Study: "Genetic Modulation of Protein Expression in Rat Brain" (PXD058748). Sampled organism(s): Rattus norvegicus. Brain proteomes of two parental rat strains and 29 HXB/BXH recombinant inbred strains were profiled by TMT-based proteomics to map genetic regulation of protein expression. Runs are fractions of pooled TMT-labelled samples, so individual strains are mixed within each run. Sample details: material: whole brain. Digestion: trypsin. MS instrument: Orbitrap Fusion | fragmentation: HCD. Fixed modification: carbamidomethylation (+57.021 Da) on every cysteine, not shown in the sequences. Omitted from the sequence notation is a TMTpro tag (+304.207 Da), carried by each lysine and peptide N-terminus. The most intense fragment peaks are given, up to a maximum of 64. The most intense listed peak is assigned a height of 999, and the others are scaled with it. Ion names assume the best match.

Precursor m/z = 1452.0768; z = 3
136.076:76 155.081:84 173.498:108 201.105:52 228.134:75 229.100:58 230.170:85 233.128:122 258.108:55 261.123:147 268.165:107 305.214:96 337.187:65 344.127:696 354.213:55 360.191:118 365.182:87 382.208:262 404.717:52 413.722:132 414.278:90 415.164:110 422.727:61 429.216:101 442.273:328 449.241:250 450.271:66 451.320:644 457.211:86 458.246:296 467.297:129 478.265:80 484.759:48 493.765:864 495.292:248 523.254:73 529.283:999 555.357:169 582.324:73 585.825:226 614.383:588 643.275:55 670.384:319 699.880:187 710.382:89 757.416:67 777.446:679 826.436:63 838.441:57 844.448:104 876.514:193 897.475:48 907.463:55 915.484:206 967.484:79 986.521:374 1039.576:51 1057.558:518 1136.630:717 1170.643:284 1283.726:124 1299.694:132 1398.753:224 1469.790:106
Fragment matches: 451.320 y1, 614.383 y2, 777.446 y3, 876.514 y4, 1039.576 y5, 1136.630 y6, 1299.694 y7, 442.273 b1, 555.357 b2, 670.384 b3, 757.416 b4, 844.448 b5, 422.727 b5²⁺, 915.484 b6, 458.246 b6²⁺, 986.521 b7, 493.765 b7²⁺, 1057.558 b8, 529.283 b8²⁺, 1170.643 b9, 585.825 b9²⁺, 1283.726 b10, 1398.753 b11, 699.880 b11²⁺, 1469.790 b12, 826.436 b5-H2O, 413.722 b5-H2O²⁺, 897.475 b6-H2O, 449.241 b6-H2O²⁺, 484.759 b7-H2O²⁺, 414.278 a1, 155.081 int PG, 201.105 int PM-CO, 228.134 int LN, 229.100 int PM, 233.128 int YP-CO, 258.108 int QE, 261.123 int YP, 268.165 int IPG, 344.127 int PMD, 360.191 int PYV, 382.208 int PGLN, 415.164 int DAPM, 457.211 int PMDI, 495.292 int PGLNL, 523.254 int YPYV, 582.324 int PGLNLS, 136.076 immonium Y, 305.214 cleaved tag
Interpretation: HLDSSAAAIIDAPMDIPGLNLSQQEYYPYVYYK - 99%
Molecular formula: C188[13C]14H303N41[15N]4O59S; Calculated monoisotopic mass: 4353.2165 Da; Precursor mass error: -1.8 ppm; Matched intensity: 91%; Backbone bonds with an ion: 19 of 32; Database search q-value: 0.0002; Precursor neutral mass: 4353.209 Da; Order not shown by the fragments: P13-Y26